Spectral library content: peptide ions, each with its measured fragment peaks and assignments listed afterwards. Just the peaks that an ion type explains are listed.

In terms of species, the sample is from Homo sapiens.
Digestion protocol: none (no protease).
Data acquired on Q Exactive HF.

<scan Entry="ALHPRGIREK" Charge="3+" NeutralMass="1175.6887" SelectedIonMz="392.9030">
<mzs>110.072 129.103 157.134 185.129 251.151 304.178 322.188 419.258 487.787 602.364 709.412 758.465 838.492 855.519 975.552 992.578 1088.638 1105.662 1176.699</mzs>
<intensities>0.12 0.02 0.13 0.02 0.02 0.03 0.03 0.02 0.02 0.02 0.01 0.02 0.15 0.62 0.14 1.00 0.01 0.21 0.04</intensities>
<annotation>"immonium H" "y1-H2O" "a2" "b2" "internal LH" "b3-H2O" "b3" "y7-H2O(2+)" "y8-H2O(2+)" "y5" "internal PRGIRE" "y6" "y7-NH3" "y7" "y8-NH3" "y8" "y9-NH3" "y9" "precursor"</annotation>
</scan>
Confidence: confident, 99%

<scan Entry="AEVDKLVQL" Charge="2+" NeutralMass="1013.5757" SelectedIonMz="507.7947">
<mzs>101.071 102.055 132.102 173.092 201.087 242.151 243.134 260.161 456.283 656.364 715.436 755.432 797.479 814.506 883.493</mzs>
<intensities>0.16 0.15 0.28 0.81 1.00 0.16 0.48 0.18 0.22 0.48 0.39 0.64 0.15 0.97 0.18</intensities>
<annotation>"immonium Q" "immonium E" "y1" "a2" "b2" "y2-H2O" "y2-NH3" "y2" "internal VDKL" "b6" "y6" "b7" "y7-NH3" "y7" "b8"</annotation>
</scan>
Confidence: confident, 99%

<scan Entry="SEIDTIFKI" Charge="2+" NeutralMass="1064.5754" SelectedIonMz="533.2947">
<mzs>120.081 132.102 189.088 201.124 215.140 217.083 229.119 260.198 276.172 312.156 330.167 407.267 443.251 445.194 477.236 520.351 528.232 546.242 621.399 641.316 718.416 736.427 831.500 849.511 960.543 978.554</mzs>
<intensities>0.03 0.04 0.48 0.02 0.02 0.59 0.03 0.20 0.19 0.08 0.17 0.21 0.05 0.03 0.08 0.07 0.06 0.05 0.21 0.05 0.09 0.62 0.11 1.00 0.04 0.04</intensities>
<annotation>"immonium F" "y1" "a2" "internal ID-CO" "internal TI" "b2" "internal ID" "y2" "internal FK" "b3-H2O" "b3" "y3" "internal IDTI" "b4" "internal DTIF" "y4" "b5-H2O" "b5" "y5" "b6-H2O" "y6-H2O" "y6" "y7-H2O" "y7" "y8-H2O" "y8"</annotation>
</scan>
Confidence: confident, 99%

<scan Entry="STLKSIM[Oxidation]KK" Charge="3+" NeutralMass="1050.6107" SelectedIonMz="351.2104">
<mzs>129.103 130.087 147.113 161.093 189.088 242.187 275.209 276.139 358.246 412.257 422.245 430.267 535.329 558.363 604.351 622.362 686.459 732.446 733.430 750.457 799.542 863.544 900.590 964.588</mzs>
<intensities>1.00 0.06 0.09 0.20 0.10 0.06 0.10 0.09 0.10 0.09 0.17 0.06 0.07 0.45 0.10 0.66 0.34 0.05 0.10 0.65 0.11 0.21 0.08 0.10</intensities>
<annotation>"y1-H2O" "y1-NH3" "y1" "a2" "b2" "internal LK" "y2" "internal M[Oxidation]K" "y3-CH4SO" "b4-H2O" "y3" "b4" "y4" "y5-CH4SO" "y5-H2O" "y5" "y6-CH4SO" "y6-H2O" "y6-NH3" "y6" "y7-CH4SO" "y7" "y8-CH4SO" "y8"</annotation>
</scan>
Confidence: fairly confident, 90%
Competing matches: TSLKSIM[Oxidation]KK - doubtful, 5%

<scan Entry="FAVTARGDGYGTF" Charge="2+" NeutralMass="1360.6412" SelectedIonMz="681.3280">
<mzs>120.081 136.076 159.077 166.087 191.118 219.114 249.124 267.135 306.146 318.182 646.369 818.419 872.393 875.440 943.430 1010.508 1026.467 1038.503 1044.477 1067.530 1095.524 1125.536 1143.546 1168.577 1178.562 1196.572 1214.582</mzs>
<intensities>0.65 0.09 0.10 0.38 0.35 0.62 0.07 0.26 0.15 0.09 0.08 0.18 0.09 0.16 0.25 0.40 0.21 0.62 1.00 0.08 0.86 0.28 0.71 0.14 0.21 0.48 0.23</intensities>
<annotation>"immonium F" "immonium Y" "internal GT" "y1" "a2" "b2" "y2-H2O" "y2" "y3-H2O" "b3" "b6" "b8" "y8" "b9" "y9" "a10" "y10-H2O" "b10" "y10" "a11" "b11" "y11-H2O" "y11" "a12" "b12-H2O" "b12" "y12"</annotation>
</scan>
Confidence: confident, 99%